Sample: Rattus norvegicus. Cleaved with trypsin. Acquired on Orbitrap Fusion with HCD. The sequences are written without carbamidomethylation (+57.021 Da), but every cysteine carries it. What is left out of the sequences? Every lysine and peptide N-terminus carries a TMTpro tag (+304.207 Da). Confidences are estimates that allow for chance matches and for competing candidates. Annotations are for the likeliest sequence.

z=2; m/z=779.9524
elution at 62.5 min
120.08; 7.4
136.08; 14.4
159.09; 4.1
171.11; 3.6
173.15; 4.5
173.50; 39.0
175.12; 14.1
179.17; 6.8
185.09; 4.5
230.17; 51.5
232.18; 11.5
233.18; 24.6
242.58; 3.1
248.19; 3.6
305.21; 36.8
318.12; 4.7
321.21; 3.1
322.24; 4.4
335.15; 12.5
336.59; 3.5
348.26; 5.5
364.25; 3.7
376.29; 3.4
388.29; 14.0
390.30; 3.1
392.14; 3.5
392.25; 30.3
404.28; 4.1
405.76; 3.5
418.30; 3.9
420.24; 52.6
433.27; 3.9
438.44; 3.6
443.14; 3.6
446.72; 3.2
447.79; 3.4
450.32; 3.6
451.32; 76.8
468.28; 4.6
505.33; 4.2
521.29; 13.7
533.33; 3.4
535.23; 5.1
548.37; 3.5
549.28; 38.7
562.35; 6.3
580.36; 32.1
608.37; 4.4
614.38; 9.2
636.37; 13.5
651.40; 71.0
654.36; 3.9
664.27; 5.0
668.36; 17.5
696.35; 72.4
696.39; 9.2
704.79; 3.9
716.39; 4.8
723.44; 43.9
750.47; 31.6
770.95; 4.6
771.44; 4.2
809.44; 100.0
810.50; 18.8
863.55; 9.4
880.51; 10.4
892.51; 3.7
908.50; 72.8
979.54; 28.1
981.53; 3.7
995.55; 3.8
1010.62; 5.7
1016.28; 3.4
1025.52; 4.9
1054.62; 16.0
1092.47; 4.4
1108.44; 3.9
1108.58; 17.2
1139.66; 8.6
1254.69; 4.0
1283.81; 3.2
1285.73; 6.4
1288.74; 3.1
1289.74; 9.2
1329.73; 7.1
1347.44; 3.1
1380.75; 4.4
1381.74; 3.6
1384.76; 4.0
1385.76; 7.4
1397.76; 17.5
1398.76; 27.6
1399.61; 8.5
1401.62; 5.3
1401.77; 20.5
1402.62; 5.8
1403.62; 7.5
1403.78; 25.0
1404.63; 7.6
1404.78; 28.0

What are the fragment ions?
{"imm(F)": 120.08, "internal VA": 171.11, "intact tag": 305.21, "a1": 392.25, "b1": 420.24, "y1": 451.32, "a2": 521.29, "b2": 549.28, "y2-H2O": 562.35, "y2": 580.36, "y3": 651.40, "a3": 668.36, "b3": 696.35, "y4": 750.47, "parent-H2O++": 770.95, "parent-NH3++": 771.44, "b4": 809.44, "y5": 863.55, "a5": 880.51, "b5": 908.50, "b6": 979.54, "y6": 1010.62, "b7": 1108.58, "y7": 1139.66}

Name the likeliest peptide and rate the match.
{"DEFLVAEK": 0.99}